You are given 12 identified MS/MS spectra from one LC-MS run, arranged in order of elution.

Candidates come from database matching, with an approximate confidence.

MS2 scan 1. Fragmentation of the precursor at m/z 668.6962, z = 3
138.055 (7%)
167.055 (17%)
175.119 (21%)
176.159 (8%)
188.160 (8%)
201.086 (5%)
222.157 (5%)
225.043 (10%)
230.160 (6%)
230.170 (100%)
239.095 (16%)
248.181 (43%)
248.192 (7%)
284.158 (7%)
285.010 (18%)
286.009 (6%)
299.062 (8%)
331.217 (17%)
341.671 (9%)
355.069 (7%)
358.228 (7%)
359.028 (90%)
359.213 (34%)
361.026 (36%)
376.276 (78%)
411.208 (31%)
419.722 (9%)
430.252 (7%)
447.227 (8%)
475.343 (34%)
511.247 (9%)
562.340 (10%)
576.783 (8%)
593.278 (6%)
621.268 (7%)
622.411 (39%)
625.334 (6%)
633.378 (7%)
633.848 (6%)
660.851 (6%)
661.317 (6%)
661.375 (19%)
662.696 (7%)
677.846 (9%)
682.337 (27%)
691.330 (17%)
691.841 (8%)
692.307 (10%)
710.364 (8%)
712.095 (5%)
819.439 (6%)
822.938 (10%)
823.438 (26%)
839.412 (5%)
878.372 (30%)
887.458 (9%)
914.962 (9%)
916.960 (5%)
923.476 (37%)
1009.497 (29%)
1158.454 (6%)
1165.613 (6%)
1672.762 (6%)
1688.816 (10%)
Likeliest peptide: (+229.16)-EAHDRAENTQFVK(+229.16) selected as M+1 [secure]
Bond coverage: 9 of 12; Protein's organism: Homo sapiens
Explained peaks: y1 +K(+229.16) 376.276, y2 +V 475.343, y3 +F 622.411, y9++ 661.375, y12++ +AHD 822.938, b1 +(+229.16)-E 359.213, b2 +A 430.252, b3++ +H 284.158, b4 +D 682.337, b4++ 341.671, b5++ +R 419.722, b8++ +AEN 576.783, b10++ +TQ 691.330, b5-NH3++ 411.208, b7-NH3++ 511.247, a1 331.217, tag ion 230.170, y12++ isotope 823.438

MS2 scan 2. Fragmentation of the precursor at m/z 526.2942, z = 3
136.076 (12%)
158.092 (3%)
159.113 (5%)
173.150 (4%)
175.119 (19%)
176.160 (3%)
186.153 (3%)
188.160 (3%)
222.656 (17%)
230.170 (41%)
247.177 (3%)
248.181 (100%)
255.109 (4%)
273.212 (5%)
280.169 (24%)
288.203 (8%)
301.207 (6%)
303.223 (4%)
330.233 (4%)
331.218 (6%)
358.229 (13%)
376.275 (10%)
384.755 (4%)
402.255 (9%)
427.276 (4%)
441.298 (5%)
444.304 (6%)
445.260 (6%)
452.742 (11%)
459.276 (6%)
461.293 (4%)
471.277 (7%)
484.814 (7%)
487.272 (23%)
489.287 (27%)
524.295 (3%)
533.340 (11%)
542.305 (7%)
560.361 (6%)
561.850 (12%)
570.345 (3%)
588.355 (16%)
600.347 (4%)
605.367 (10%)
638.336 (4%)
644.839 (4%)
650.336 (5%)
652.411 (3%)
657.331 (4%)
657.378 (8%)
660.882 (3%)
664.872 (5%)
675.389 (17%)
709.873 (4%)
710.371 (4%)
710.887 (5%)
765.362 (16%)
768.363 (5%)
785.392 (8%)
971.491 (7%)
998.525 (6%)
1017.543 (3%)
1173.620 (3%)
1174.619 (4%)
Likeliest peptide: (+229.16)-ATSVSVQDDRIR selected as M+1 [secure]
Bond coverage: 9 of 11; Protein's organism: Homo sapiens
Explained peaks: y1 +R 175.119, y2 +I 288.203, y3 +R 444.304, y3++ 222.656, y4++ +D 280.169, y10 1174.619, y11++ +T 638.336, b1 +(+229.16)-A 301.207, b2 +T 402.255, b3 +S 489.287, b4 +V 588.355, b5 +S 675.389, b8 +VQD 1017.543, b10++ +DR 644.839, y1-NH3 158.092, y3-NH3 427.276, y4-NH3 542.305, y5-NH3 657.331, y6-NH3 785.392, y8-NH3 971.491, b3-H2O 471.277, b4-H2O 570.345, b5-H2O 657.378, a1 273.212, a3 461.293, a4 560.361, tag ion 230.170

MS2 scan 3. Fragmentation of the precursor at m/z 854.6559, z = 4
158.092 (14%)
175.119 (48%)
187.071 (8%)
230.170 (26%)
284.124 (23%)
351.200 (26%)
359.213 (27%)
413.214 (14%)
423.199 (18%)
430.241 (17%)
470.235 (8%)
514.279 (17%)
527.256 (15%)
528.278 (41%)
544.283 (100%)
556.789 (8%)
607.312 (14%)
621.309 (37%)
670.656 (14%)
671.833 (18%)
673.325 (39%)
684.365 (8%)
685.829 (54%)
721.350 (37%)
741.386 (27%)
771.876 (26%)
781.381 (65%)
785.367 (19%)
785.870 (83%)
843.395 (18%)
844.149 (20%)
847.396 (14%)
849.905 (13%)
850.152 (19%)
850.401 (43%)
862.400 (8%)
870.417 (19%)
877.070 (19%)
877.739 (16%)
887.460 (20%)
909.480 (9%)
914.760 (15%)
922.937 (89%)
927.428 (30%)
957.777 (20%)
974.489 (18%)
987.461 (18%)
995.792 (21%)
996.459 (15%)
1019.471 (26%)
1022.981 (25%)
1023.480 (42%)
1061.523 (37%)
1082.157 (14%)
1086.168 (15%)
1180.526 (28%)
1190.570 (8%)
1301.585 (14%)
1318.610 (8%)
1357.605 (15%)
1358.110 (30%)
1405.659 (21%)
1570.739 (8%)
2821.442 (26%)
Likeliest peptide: (+229.16)-EWRGPAEGEEAEPADRSQESSTLEGGPSAR selected as M+1 [secure]
Bond coverage: 19 of 29; Protein's organism: Homo sapiens
Explained peaks: y1 +R 175.119, y4 +PSA 430.241, y6 +GG 544.283, y7 +E 673.325, y9 +TL 887.460, y10 +S 974.489, y11 +S 1061.523, y12 +E 1190.570, y14 +SQ 1405.659, y15++ +R 781.381, y18++ +PAD 922.937, y19++ +E 987.461, y20++ +A 1022.981, y23++ +GEE 1180.526, y27++ 1357.605, y29+++ +WR 1019.471, b1 +(+229.16)-E 359.213, b3++ +WR 351.200, b7++ 528.278, b8++ +G 556.789, b9++ +E 621.309, b10++ +E 685.829, b11++ +A 721.350, b12 +E 1570.739, b12++ 785.870, b15++ +PAD 927.428, b16+++ +R 670.656, b19+++ +SQE 785.367, b21+++ +SS 843.395, b22+++ +T 877.070, b23+++ +L 914.760, b24+++ +E 957.777, b26+++ +GG 995.792, y1-NH3 158.092, y4-NH3 413.214, y5-NH3 470.235, y6-NH3 527.256, y13-NH3 1301.585, b3-NH3 684.365, b4-NH3 741.386, b6-NH3 909.480, precursor-H2O++++ 849.905, precursor-NH3++++ 850.152, int. EG 187.071, int. PAD 284.124, tag ion 230.170, precursor-NH3++++ isotope 850.401, y20++ isotope 1023.480, y27++ isotope 1358.110

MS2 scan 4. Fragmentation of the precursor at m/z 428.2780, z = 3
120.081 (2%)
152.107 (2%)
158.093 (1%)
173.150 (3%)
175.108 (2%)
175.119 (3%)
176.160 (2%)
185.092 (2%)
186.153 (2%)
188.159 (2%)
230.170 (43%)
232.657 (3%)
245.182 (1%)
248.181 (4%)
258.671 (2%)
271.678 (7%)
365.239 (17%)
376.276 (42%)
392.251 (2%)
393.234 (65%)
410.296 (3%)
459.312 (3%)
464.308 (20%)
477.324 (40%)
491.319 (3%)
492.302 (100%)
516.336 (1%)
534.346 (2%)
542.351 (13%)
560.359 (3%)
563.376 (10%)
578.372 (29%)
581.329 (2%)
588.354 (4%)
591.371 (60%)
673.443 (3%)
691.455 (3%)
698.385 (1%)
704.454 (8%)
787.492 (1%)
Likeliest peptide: (+229.16)-YVVLTTK(+229.16) selected as M+1 [secure]
Bond coverage: 6 of 6; Protein's organism: Homo sapiens
Explained peaks: y1 +K(+229.16) 376.276, y2 +T 477.324, y3 +T 578.372, y4 +L 691.455, b1 +(+229.16)-Y 393.234, b2 +V 492.302, b3 +V 591.371, b4 +L 704.454, y2-H2O 459.312, y3-H2O 560.359, y4-H2O 673.443, b5-H2O 787.492, a1 365.239, a2 464.308, a3 563.376, tag ion 230.170

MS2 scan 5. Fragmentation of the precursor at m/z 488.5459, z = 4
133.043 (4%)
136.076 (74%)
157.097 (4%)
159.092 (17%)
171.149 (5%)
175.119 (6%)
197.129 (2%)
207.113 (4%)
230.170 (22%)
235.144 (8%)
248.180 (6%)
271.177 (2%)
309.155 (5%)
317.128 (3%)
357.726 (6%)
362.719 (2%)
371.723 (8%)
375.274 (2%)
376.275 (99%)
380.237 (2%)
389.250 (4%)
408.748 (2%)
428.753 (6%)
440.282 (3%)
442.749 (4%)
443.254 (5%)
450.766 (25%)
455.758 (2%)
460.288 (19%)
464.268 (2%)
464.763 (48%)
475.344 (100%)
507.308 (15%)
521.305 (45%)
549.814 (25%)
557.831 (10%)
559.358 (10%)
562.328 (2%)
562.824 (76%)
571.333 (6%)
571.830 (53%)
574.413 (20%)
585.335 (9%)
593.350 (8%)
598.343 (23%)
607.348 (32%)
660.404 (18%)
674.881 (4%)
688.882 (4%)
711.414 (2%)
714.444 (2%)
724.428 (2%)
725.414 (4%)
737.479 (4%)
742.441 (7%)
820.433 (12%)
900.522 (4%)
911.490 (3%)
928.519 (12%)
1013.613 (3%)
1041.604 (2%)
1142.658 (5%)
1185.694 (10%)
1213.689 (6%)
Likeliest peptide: (+229.16)-RAPSTWLTAYVVK(+229.16) selected as M+1 [secure]
Bond coverage: 8 of 12; Protein's organism: Homo sapiens
Explained peaks: y1 +K(+229.16) 376.275, y2 +V 475.344, y3 +V 574.413, y4 +Y 737.479, b5 742.441, b5++ 371.723, b6 +W 928.519, b6++ 464.763, b7 +L 1041.604, b7++ 521.305, b8 +T 1142.658, b8++ 571.830, b9 +A 1213.689, b9++ 607.348, b10++ +Y 688.882, b2-NH3 440.282, b5-H2O 724.428, b5-NH3 725.414, b5-H2O++ 362.719, b6-NH3 911.490, b6-H2O++ 455.758, b8-H2O++ 562.824, b9-H2O++ 598.343, a5 714.444, a6 900.522, a7 1013.613, a9 1185.694, imm(Y) 136.076, imm(W) 159.092, tag ion 230.170

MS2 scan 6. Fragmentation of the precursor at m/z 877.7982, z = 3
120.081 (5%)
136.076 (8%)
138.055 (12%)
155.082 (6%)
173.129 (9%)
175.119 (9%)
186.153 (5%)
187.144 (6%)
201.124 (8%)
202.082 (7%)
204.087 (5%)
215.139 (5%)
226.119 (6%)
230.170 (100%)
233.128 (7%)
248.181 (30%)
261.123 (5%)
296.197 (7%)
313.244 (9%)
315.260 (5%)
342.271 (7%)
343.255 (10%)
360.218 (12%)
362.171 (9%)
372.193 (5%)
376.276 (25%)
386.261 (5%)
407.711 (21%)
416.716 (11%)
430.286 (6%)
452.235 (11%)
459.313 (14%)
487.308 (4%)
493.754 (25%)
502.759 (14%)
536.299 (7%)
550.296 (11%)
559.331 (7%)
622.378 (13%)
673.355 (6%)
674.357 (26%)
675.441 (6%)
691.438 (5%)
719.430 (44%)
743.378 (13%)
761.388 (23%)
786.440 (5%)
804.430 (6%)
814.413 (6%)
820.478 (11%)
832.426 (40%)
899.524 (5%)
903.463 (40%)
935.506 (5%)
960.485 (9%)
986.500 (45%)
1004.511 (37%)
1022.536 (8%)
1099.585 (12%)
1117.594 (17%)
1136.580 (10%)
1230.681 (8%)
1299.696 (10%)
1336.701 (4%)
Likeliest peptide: (+229.16)-LSEDSAATLLSINSDTPYM(+15.99)K(+229.16) selected as M+1 [probable]; or (+229.16)-LSEDSAATLLSINSDTP(+15.99)YMK(+229.16) selected as M+1 [outside chance]
Bond coverage: 11 of 19; Protein's organism: Homo sapiens
Explained peaks under the best match: y1 +K(+229.16) 376.276, b1 +(+229.16)-L 343.255, b2 +S 430.286, b3 +E 559.331, b4 +D 674.357, b5 +S 761.388, b6 +A 832.426, b7 +A 903.463, b8 +T 1004.511, b9 +L 1117.594, b10 +L 1230.681, y2-CH4SO 459.313, y3-CH4SO 622.378, y4-CH4SO 719.430, y5-CH4SO 820.478, y6-CH4SO 935.506, y7-CH4SO 1022.536, y8-CH4SO 1136.580, y10-CH4SO 1336.701, b5-H2O 743.378, b6-H2O 814.413, b8-H2O 986.500, b9-H2O 1099.585, b11-H2O 1299.696, a1 315.260, a6 804.430, int. TPY 362.171, imm(Y) 136.076, tag ion 230.170

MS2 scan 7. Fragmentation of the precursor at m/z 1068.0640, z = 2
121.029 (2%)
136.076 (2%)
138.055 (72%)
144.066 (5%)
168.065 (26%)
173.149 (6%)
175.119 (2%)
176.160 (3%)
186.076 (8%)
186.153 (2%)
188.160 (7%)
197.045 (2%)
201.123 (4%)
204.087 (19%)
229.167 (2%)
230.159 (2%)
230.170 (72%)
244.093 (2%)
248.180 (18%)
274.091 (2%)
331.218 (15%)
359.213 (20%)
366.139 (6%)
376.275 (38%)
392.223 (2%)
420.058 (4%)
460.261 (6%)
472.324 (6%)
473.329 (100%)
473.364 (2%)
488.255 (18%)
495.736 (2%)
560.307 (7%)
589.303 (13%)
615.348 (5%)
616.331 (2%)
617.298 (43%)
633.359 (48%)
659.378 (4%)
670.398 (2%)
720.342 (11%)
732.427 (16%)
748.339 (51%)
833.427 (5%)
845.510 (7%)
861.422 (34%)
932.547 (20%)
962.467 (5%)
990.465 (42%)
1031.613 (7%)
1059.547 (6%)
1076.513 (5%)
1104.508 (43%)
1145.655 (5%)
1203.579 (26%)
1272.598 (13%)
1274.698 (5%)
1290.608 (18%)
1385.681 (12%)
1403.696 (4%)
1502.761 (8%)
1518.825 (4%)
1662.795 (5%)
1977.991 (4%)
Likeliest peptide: (+229.16)-EEEMLENVSLVC(+57.02)PK(+229.16) [secure]
Bond coverage: 13 of 13; Protein's organism: Homo sapiens
Explained peaks: y1 +K(+229.16) 376.275, y2 +P 473.329, y3 +C(+57.02) 633.359, y4 +V 732.427, y5 +L 845.510, y6 +S 932.547, y7 +V 1031.613, y8 +N 1145.655, y9 +E 1274.698, y11 +ML 1518.825, b1 +(+229.16)-E 359.213, b2 +E 488.255, b3 +E 617.298, b4 +M 748.339, b5 +L 861.422, b6 +E 990.465, b7 +N 1104.508, b8 +V 1203.579, b9 +S 1290.608, b10 +L 1403.696, b11 +V 1502.761, b12 +C(+57.02) 1662.795, y3-H2O 615.348, y3-NH3 616.331, b9-H2O 1272.598, b10-H2O 1385.681, a1 331.218, a2 460.261, a3 589.303, a4 720.342, a5 833.427, a6 962.467, a7 1076.513, precursor-NH3++ 1059.547, int. SL 201.123, int. EN 244.093, tag ion 230.170

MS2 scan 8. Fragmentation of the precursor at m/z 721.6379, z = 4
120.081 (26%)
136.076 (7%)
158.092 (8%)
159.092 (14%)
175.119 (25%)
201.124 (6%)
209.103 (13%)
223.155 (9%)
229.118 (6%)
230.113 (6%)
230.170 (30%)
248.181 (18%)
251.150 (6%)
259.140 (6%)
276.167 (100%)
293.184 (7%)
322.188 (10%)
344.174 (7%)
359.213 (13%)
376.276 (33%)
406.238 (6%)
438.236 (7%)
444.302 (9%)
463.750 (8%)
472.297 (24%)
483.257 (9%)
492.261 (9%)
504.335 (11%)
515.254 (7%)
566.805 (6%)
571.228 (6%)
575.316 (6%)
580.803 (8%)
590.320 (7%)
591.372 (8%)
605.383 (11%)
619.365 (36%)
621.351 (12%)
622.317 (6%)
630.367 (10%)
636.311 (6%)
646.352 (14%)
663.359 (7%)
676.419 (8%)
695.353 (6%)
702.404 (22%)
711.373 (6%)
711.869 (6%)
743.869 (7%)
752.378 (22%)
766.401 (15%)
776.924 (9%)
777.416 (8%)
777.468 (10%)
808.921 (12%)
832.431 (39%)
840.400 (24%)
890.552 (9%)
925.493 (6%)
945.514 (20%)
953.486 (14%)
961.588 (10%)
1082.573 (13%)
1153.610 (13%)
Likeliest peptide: (+229.16)-EIFM(+15.99)HSGLTQNLLAHIWALADTR selected as M+1 [secure]
Bond coverage: 16 of 22; Protein's organism: Homo sapiens
Explained peaks: y1 +R 175.119, y2 +T 276.167, y5 +LAD 575.316, y6 +A 646.352, y7 +W 832.431, y8 +I 945.514, y9 +H 1082.573, y10 +A 1153.610, b1 +(+229.16)-E 359.213, b2 +I 472.297, b3 +F 619.365, b4 +M(+15.99) 766.401, b8++ 580.803, b10++ +TQ 695.353, b11++ +N 752.378, b12++ +L 808.921, y1-NH3 158.092, y2-NH3 259.140, b4-CH4SO 702.404, b7-H2O++ 515.254, b9-H2O++ 622.317, b11-NH3++ 743.869, a2 444.302, a3 591.372, int. AH 209.103, int. HI-CO 223.155, int. TQ 230.113, int. HI 251.150, int. LAH 322.188, imm(F) 120.081, imm(W) 159.092, tag ion 230.170

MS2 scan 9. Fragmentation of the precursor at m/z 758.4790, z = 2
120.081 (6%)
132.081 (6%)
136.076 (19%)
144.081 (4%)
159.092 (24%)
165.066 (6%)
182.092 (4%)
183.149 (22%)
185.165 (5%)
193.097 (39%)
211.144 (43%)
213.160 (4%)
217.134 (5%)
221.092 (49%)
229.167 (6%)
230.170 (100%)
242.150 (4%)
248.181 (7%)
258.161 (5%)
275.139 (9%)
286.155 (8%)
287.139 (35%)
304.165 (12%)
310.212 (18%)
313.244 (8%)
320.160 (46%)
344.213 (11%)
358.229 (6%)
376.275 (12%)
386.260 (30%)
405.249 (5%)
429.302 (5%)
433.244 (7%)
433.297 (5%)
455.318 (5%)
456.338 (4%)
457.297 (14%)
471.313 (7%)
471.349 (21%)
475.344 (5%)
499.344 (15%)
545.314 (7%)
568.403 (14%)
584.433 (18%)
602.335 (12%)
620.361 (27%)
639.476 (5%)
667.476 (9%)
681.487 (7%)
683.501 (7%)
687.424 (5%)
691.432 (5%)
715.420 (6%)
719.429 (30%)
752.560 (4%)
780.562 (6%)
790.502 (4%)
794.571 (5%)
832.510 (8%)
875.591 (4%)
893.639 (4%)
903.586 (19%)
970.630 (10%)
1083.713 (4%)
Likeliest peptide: GYVIIK(+229.16)PLVWV [secure]
Bond coverage: 6 of 10; Protein's organism: Homo sapiens
Explained peaks: y2 +WV 304.165, y6 970.630, y7 +I 1083.713, b2 +GY 221.092, b3 +V 320.160, b4 +I 433.244, b6 +IK(+229.16) 903.586, y2-H2O 286.155, b10-NH3++ 691.432, a2 193.097, a4 405.249, a6 875.591, int. PLV 310.212, int. IK(+229.16)P 568.403, int. IIK(+229.16) 584.433, int. IIK(+229.16)P 681.487, int. VIIK(+229.16) 683.501, imm(Y) 136.076, imm(W) 159.092, tag ion 230.170

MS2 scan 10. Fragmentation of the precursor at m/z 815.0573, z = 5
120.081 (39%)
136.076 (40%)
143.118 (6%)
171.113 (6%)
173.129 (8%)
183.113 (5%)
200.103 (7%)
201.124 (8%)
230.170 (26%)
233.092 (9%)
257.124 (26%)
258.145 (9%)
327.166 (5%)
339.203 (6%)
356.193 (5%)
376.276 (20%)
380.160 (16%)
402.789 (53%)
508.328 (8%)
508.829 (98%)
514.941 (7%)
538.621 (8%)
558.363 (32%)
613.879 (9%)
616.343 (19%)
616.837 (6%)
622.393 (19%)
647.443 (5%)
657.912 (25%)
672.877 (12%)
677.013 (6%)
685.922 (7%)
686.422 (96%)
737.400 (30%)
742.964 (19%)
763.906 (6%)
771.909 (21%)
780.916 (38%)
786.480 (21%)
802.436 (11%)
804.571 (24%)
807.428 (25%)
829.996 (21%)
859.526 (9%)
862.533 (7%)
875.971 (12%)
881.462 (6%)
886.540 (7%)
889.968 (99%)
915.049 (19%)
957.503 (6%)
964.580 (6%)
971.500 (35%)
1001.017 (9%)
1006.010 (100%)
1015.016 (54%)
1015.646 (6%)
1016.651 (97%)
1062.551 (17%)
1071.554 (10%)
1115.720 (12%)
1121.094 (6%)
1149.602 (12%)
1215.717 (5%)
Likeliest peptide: (+229.16)-ASLDRPFTNLESAFYSIVGLSSLGAQVPDAK(+229.16)K(+229.16) selected as M+2 [secure]
Bond coverage: 19 of 31; Protein's organism: Homo sapiens
Explained peaks: y1 +K(+229.16) 376.276, y3 +AK(+229.16) 804.571, y3++ 402.789, y5 +PD 1016.651, y5++ 508.829, y6 +V 1115.720, y6++ 558.363, y7++ +Q 622.393, y8++ +A 657.912, y9++ +G 686.422, y10++ +L 742.964, y11++ +S 786.480, y12++ +S 829.996, y13++ +L 886.540, y14++ +G 915.049, y15++ +V 964.580, b10++ 672.877, b11++ +E 737.400, b12++ +S 780.916, b14++ +AF 889.968, b15++ +Y 971.500, b16++ +S 1015.016, b17++ +I 1071.554, b18++ +V 1121.094, b19++ +G 1149.602, y7-NH3++ 613.879, b12-H2O++ 771.909, b13-H2O++ 807.428, b14-NH3++ 881.462, b16-H2O++ 1006.010, b17-H2O++ 1062.551, int. GL-CO 143.118, int. GL 171.113, int. SL-CO 173.129, int. SL-H2O 183.113, int. AQ 200.103, int. SL 201.124, int. GAQ 257.124, int. GLS 258.145, int. GAQV 356.193, imm(F) 120.081, imm(Y) 136.076, tag ion 230.170

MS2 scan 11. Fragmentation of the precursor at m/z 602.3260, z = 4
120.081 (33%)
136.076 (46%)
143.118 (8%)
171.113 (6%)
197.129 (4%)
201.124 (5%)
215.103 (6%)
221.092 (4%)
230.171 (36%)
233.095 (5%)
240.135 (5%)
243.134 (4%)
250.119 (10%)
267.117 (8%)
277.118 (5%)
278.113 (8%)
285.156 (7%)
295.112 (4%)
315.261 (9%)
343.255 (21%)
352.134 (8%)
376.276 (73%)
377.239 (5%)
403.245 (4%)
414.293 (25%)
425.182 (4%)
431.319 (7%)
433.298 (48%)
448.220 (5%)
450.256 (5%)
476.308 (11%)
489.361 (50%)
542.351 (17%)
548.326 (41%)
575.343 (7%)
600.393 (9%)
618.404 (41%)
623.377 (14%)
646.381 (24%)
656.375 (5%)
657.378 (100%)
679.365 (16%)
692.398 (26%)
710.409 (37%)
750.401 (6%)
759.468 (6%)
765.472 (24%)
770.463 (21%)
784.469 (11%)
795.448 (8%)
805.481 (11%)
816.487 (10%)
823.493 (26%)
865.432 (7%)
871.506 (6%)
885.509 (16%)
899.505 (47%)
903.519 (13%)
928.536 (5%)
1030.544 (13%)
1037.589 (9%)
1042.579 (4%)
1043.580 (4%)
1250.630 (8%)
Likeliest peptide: (+229.16)-IAQDLEMYGINYFEIK(+229.16) selected as M+1 [secure]
Bond coverage: 14 of 15; Protein's organism: Homo sapiens
Explained peaks: y1 +K(+229.16) 376.276, y2 +I 489.361, y3 +E 618.404, y4 +F 765.472, y5 +Y 928.536, y6 +N 1042.579, b1 +(+229.16)-I 343.255, b2 +A 414.293, b3 +Q 542.351, b4 +D 657.378, b5 +L 770.463, b6 +E 899.505, b7 +M 1030.544, b9 +YG 1250.630, y3-H2O 600.393, a1 315.261, a6 871.506, int. GI-CO 143.118, int. GI 171.113, int. YG 221.092, int. LE 243.134, int. NY-CO 250.119, int. MY-CO 267.117, int. FE 277.118, int. NY 278.113, int. GIN 285.156, int. MY 295.112, int. MYG 352.134, int. NYF 425.182, int. YGIN 448.220, imm(F) 120.081, imm(Y) 136.076, tag ion 230.171, y6 isotope 1043.580

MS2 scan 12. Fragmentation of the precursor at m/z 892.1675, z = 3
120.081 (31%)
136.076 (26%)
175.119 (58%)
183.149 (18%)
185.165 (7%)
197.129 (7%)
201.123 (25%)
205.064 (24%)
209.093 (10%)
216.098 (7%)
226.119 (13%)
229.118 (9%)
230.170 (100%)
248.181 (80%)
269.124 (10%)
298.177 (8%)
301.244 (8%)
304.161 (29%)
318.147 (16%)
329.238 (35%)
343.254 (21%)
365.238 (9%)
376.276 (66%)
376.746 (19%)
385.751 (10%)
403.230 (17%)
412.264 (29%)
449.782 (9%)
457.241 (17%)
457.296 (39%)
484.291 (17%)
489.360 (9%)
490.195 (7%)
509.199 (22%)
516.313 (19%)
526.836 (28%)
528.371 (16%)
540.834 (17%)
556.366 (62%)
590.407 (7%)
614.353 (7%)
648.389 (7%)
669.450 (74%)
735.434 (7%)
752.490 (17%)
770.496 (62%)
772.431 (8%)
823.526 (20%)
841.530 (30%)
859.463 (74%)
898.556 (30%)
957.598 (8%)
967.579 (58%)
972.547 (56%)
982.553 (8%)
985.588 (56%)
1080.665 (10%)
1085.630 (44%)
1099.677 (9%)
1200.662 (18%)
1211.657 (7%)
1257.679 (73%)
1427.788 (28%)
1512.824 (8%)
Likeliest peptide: (+229.16)-VQVLTAGSLM(+15.99)GLGDIISQQLVER selected as M+2 [secure]
Bond coverage: 19 of 22; Protein's organism: Homo sapiens
Explained peaks: y1 +R 175.119, y2 +E 304.161, y3 +V 403.230, y4 +L 516.313, y6 +QQ 772.431, y7 +S 859.463, y8 +I 972.547, y9 +I 1085.630, y10 +D 1200.662, y11 +G 1257.679, y13 +GL 1427.788, b1 +(+229.16)-V 329.238, b2 +Q 457.296, b3 +V 556.366, b4 +L 669.450, b5 +T 770.496, b6 +A 841.530, b7 +G 898.556, b8 +S 985.588, b5-H2O 752.490, b6-H2O 823.526, b8-H2O 967.579, b9-H2O 1080.665, a1 301.244, a3 528.371, a8 957.598, int. SL 201.123, int. M(+15.99)G 205.064, int. SQ 216.098, int. DI 229.118, int. LM(+15.99)G 318.147, int. ISQQ 457.241, tag ion 230.170

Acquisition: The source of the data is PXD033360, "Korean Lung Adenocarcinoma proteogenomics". Species of origin: Homo sapiens. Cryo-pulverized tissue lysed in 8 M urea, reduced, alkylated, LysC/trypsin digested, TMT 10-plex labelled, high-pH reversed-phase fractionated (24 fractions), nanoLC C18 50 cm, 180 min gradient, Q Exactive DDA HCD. Enzyme: trypsin. Instrument used: Q Exactive. Fragmentation used: HCD.